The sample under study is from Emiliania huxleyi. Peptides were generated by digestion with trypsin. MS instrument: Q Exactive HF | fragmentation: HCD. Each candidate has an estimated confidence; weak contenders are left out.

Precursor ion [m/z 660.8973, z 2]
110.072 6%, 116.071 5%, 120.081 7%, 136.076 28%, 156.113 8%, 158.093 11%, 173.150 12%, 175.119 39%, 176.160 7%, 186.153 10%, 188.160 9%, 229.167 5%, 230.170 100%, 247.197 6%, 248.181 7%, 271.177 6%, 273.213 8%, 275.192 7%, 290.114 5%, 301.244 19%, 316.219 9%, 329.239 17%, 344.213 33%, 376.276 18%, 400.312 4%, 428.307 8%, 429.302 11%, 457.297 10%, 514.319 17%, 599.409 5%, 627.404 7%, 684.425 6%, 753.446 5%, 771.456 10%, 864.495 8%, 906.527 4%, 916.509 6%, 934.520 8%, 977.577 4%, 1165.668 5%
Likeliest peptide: (tmt)-NIGIGSYVLR, probability 0.99
Mods: a TMT 6/10/11-plex tag on the N-terminus
Error: +2.7 ppm
Explained intensity: 65%
Precursor neutral mass: 1319.780 Da
Ion assignments: 136.076 imm. Y, 158.093 y1-NH3, 175.119 y1, 230.170 whole tag, 271.177 y2-NH3, 316.219 a1, 344.213 b1, 429.302 a2, 457.297 b2, 514.319 b3, 599.409 a4, 627.404 b4, 684.425 b5, 753.446 b6-H2O, 771.456 b6, 864.495 y8, 906.527 a7, 916.509 b7-H2O, 934.520 b7, 977.577 y9